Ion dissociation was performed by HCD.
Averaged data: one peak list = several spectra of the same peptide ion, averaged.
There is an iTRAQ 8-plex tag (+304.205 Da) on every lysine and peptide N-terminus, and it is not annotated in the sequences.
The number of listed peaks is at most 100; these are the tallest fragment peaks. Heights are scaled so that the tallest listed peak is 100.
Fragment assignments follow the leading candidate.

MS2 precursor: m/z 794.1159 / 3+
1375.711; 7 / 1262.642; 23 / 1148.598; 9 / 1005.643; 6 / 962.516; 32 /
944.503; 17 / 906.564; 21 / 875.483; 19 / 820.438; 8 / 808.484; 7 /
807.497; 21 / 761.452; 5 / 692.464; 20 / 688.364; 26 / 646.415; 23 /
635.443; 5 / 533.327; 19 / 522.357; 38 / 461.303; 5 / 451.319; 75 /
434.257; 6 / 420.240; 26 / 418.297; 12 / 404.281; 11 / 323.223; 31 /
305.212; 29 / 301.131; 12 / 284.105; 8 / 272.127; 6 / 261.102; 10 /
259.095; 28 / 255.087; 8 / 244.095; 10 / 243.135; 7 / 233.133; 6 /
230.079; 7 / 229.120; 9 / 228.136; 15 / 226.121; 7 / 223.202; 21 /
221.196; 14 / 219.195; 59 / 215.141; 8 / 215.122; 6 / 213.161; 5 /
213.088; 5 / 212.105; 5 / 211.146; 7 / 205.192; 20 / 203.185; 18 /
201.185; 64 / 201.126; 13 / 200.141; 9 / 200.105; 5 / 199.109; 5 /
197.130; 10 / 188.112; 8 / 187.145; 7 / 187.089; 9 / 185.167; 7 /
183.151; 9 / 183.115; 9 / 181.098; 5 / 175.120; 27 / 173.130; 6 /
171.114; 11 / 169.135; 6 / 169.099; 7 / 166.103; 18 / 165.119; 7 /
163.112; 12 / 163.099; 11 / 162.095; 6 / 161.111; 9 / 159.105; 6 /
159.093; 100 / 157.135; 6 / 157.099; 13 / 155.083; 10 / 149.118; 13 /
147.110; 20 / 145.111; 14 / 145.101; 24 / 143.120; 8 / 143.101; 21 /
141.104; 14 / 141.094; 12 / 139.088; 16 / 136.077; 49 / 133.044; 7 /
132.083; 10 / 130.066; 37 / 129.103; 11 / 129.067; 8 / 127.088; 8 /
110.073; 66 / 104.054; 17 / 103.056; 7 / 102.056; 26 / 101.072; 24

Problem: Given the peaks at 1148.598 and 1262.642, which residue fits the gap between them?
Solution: Gap of 114.044 observed, consistent with residue mass 114.043 for asparagine (N).

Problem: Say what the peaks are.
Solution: 159.093 is immonium W; 272.127 is VDG internal; 305.212 is intact tag; 420.240 is b1; 451.319 is y1; 522.357 is y2; 533.327 is b2; 635.443 is y3; 646.415 is b3; 692.464 is y4; 807.497 is y5; 875.483 is b5; 906.564 is y6; 944.503 is b6-H2O; 962.516 is b6; 1005.643 is y7; 1148.598 is b7; 1262.642 is b8; 1375.711 is b9

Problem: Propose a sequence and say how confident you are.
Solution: DLINDSWNLVVDGLAK
Assignment confidence: 0.99

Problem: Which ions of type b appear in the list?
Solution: b1, b2, b3, b5, b6, b7, b8 and b9.

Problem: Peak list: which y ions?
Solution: y1, y2, y3, y4, y5, y6 and y7.